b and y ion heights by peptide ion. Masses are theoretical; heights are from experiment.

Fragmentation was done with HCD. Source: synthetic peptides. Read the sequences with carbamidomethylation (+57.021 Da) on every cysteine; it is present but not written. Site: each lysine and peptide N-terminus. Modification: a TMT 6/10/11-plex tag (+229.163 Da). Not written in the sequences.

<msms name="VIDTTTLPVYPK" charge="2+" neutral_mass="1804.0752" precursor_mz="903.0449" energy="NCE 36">
<moz>1476.851 1363.767 1332.761 1248.740 1169.698 1147.692 1070.630 1046.645 973.577 945.597 860.493 832.513 759.445 735.460 658.397 636.392 557.350 473.328 442.323 376.276 329.239</moz>
<int>10 20 40 30 80 20 40 20 300 110 300 470 140 30 100 280 380 1000 150 170 310</int>
<ion>"y_11" "y_10" "b_10" "y_9" "b_9" "y_8" "b_8" "y_7" "b_7" "y_6" "b_6" "y_5" "b_5" "y_4" "b_4" "y_3" "b_3" "y_2" "b_2" "y_1" "b_1"</ion>
</msms>

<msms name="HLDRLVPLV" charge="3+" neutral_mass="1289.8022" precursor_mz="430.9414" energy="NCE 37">
<moz>963.594 864.525 751.441 595.340 587.369 530.827 482.301 480.313 432.766 376.224 367.229 328.223 298.174 231.170 184.118 118.086</moz>
<int>30 20 10 100 70 260 1000 20 630 840 90 20 20 30 20 230</int>
<ion>"b_6" "b_5" "b_4" "b_3" "b_8++" "b_7++" "b_6++" "b_2" "b_5++" "b_4++" "b_1" "y_3" "b_3++" "y_2" "b_1++" "y_1"</ion>
</msms>

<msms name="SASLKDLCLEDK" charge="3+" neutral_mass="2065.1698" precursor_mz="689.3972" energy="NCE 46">
<moz>1121.571 1060.640 1006.544 893.460 733.429 667.381 588.355 587.366 530.824 491.303 475.271 388.239 376.276 317.202</moz>
<int>80 100 150 120 160 90 240 90 640 260 630 310 1000 410</int>
<ion>"y_7" "b_6" "y_6" "y_5" "y_4" "b_8++" "b_4" "b_7++" "b_6++" "y_2" "b_3" "b_2" "y_1" "b_1"</ion>
</msms>

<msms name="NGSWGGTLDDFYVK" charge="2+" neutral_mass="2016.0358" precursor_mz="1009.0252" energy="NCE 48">
<moz>1232.574 1117.548 900.503 889.437 788.389 785.476 731.367 674.346 638.407 488.267 475.344 401.235 376.276 344.213</moz>
<int>140 90 50 130 230 90 240 240 150 910 290 760 920 1000</int>
<ion>"b_10" "b_9" "y_5" "b_7" "b_6" "y_4" "b_5" "b_4" "y_3" "b_3" "y_2" "b_2" "y_1" "b_1"</ion>
</msms>

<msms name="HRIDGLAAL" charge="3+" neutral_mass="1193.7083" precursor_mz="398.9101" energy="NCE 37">
<moz>992.584 921.547 808.463 751.441 636.414 532.314 523.330 496.796 461.277 404.735 376.224 367.229 318.711 262.169 203.139 132.102</moz>
<int>30 90 100 40 10 50 10 600 930 950 1000 60 40 110 140 740</int>
<ion>"b_7" "b_6" "b_5" "b_4" "b_3" "b_8++" "b_2" "b_7++" "b_6++" "b_5++" "b_4++" "b_1" "b_3++" "b_2++" "y_2" "y_1"</ion>
</msms>

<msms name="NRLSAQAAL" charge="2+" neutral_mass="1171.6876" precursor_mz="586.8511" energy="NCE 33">
<moz>1041.600 970.563 899.526 771.467 700.430 521.304 500.314 485.785 450.267 386.237 350.719 344.213 274.176 203.139 132.102</moz>
<int>20 40 50 20 10 1000 20 710 370 70 30 10 20 130 80</int>
<ion>"b_8" "b_7" "b_6" "b_5" "b_4" "b_8++" "b_2" "b_7++" "b_6++" "b_5++" "b_4++" "b_1" "y_3" "y_2" "y_1"</ion>
</msms>

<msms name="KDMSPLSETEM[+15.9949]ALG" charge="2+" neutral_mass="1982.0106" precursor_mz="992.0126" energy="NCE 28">
<moz>1576.829 1447.787 1346.739 1217.696 1130.664 1063.498 954.497 920.528 897.955 862.436 833.496 788.918 724.397 702.455 673.873 609.352 587.428 407.196 189.123</moz>
<int>20 20 40 20 50 20 460 90 1000 720 30 420 90 90 90 20 40 30 10</int>
<ion>"b_10" "b_9" "b_8" "b_7" "b_6" "y_10" "b_13++" "b_4" "b_12++" "b_11++" "b_3" "b_10++" "b_9++" "b_2" "b_8++" "b_7++" "b_1" "y_4" "y_2"</ion>
</msms>

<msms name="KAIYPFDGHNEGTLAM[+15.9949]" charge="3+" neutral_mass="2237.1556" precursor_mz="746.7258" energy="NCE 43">
<moz>1350.782 1293.761 1178.734 934.613 801.446 771.549 744.424 675.895 658.465 647.384 589.871 587.428 516.336 467.810 386.278 350.174 329.736 294.218 237.090 166.053</moz>
<int>50 40 10 250 30 270 50 820 290 710 140 250 100 1000 750 20 470 180 290 500</int>
<ion>"b_8" "b_7" "b_6" "b_4" "b_10++" "b_3" "b_9++" "b_8++" "b_2" "b_7++" "b_6++" "b_1" "b_5++" "b_4++" "b_3++" "y_3" "b_2++" "b_1++" "y_2" "y_1"</ion>
</msms>

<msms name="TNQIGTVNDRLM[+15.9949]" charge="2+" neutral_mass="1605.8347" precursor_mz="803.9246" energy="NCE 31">
<moz>1276.631 1172.611 1034.530 943.541 921.446 844.473 743.425 721.402 686.403 664.860 573.319 445.261 435.238 331.218 279.137 166.053</moz>
<int>100 400 100 200 300 200 200 600 700 1000 600 200 700 400 200 200</int>
<ion>"y_11" "b_9" "y_9" "b_7" "y_8" "b_6" "b_5" "b_11++" "b_4" "b_10++" "b_3" "b_2" "y_3" "b_1" "y_2" "y_1"</ion>
</msms>

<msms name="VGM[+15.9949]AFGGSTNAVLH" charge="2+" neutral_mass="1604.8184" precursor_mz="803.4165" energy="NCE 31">
<moz>1450.756 1337.672 1277.594 1238.604 1167.567 1073.537 1053.524 952.476 865.444 855.432 808.422 751.401 654.357 610.790 604.333 553.309 533.295 439.266 386.260 368.229 329.239 269.161 156.077</moz>
<int>130 170 10 160 70 10 40 60 80 20 60 120 10 50 70 10 30 30 20 70 60 540 1000</int>
<ion>"b_13" "b_12" "y_13" "b_11" "b_10" "y_11" "b_9" "b_8" "b_7" "y_9" "b_6" "b_5" "y_6" "y_12++" "b_4" "y_5" "b_3" "y_4" "b_2" "y_3" "b_1" "y_2" "y_1"</ion>
</msms>

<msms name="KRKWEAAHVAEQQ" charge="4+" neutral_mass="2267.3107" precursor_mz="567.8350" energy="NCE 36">
<moz>848.025 779.495 743.977 708.088 665.402 622.387 598.708 565.686 561.304 519.999 275.135 147.076</moz>
<int>100 70 10 50 190 240 250 1000 40 110 10 150</int>
<ion>"b_8++" "b_7++" "b_6++" "b_12+++" "b_11+++" "b_10+++" "b_9+++" "b_8+++" "y_12+++" "b_7+++" "y_2" "y_1"</ion>
</msms>

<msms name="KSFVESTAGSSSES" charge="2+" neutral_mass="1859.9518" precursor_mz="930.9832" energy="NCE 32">
<moz>1452.810 1365.778 1308.756 1237.719 1136.672 1049.640 920.597 878.462 821.529 813.941 812.327 770.425 726.909 683.393 674.460 654.882 624.247 619.363 587.428 553.210 496.189 409.157 322.124 235.092 106.050</moz>
<int>60 120 170 190 180 290 230 590 160 310 30 410 900 1000 60 740 60 780 210 60 30 70 70 60 10</int>
<ion>"b_10" "b_9" "b_8" "b_7" "b_6" "b_5" "b_4" "b_13++" "b_3" "b_12++" "y_9" "b_11++" "b_10++" "b_9++" "b_2" "b_8++" "y_7" "b_7++" "b_1" "y_6" "y_5" "y_4" "y_3" "y_2" "y_1"</ion>
</msms>